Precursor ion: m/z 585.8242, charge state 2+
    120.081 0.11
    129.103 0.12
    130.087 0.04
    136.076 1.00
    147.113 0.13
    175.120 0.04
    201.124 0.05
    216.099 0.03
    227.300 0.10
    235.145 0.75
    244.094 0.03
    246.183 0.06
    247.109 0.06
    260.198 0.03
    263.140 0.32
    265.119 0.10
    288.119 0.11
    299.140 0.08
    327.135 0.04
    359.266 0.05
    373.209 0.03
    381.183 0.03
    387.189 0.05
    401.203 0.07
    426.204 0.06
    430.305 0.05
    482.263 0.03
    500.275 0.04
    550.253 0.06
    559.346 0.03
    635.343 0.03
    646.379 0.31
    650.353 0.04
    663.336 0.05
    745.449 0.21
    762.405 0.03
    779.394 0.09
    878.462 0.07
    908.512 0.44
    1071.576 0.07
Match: VYYVSEALVK
ID confidence: almost certain
Theoretical neutral mass: 1169.6332 Da | Precursor mass error: +0.5 ppm | Matched intensity: 79% | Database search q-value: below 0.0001 | Order not fixed by the main ion series: none
Explained peaks: [(129.103, "y_1-H2O"), (130.087, "y_1-NH3"), (136.076, "immonium Y"), (147.113, "y_1"), (235.145, "a_2"), (246.183, "y_2"), (263.140, "b_2"), (288.119, "internal SEA"), (299.140, "internal YY-CO"), (327.135, "internal YY"), (359.266, "y_3"), (387.189, "internal VSEA"), (401.203, "internal SEAL"), (426.204, "b_3"), (430.305, "y_4"), (559.346, "y_5"), (646.379, "y_6"), (745.449, "y_7"), (908.512, "y_8"), (1071.576, "y_9")]

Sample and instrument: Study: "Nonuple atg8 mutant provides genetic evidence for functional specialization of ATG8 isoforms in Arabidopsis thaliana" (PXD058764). In terms of species, the sample is from Arabidopsis thaliana. Sample details: strain: Col-0; material: seedlings, 7-day-old; extract: streptavidin pull-down of biotinylated proteins, on-bead trypsin digest. The proteins had been digested by trypsin. The measurements used Orbitrap Exploris 480 as the mass spectrometer and HCD for fragmentation.